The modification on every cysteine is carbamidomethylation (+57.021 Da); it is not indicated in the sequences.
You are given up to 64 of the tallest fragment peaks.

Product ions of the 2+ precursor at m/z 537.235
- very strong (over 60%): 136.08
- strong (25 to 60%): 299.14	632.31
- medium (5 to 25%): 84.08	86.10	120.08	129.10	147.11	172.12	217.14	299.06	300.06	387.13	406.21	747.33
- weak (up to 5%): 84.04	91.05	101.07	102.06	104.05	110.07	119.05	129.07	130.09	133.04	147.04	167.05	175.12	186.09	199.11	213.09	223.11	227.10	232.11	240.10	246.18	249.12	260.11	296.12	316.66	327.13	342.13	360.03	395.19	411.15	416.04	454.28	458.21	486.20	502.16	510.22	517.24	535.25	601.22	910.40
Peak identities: imm. Y 136.08; y5 632.31; a2 299.14; internal PEC 387.13; y6 747.33; y3 406.21; y1 147.11; y1-H2O 129.10; imm. K-NH3 84.08; internal PE 227.10; y7 910.40; internal PECV 486.20; imm. E-H2O 84.04; internal DPE 342.13; b2 327.13; y1-NH3 130.09; y4 535.25; internal DPEC 502.16; internal CV-CO 232.11; imm. E 102.06; internal CV 260.11; y2 246.18; internal PE-CO 199.11; internal DP 213.09; y5(2+) 316.66; imm. C(cam) 133.04; y4-H2O 517.24
Match: YYDPECVK (almost certain, 99%)
Matched intensity: 72%; Bond coverage: 7 of 7; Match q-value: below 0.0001; Protein match: Large ribosomal subunit protein uL15m (MEDL_67287, A0A8S3VDF7); Taxon: Mytilus edulis; Measured neutral mass: 1072.455 Da

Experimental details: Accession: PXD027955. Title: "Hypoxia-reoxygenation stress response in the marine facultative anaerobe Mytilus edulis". Taxonomy: Mytilus edulis. Sample details: material: digestive gland mitochondria; extract: phosphoprotein enrichment; treatment: hypoxia-reoxygenation (10 min anoxia, 15 min reoxygenation). Enzyme: trypsin. Spectrometer: Q Exactive.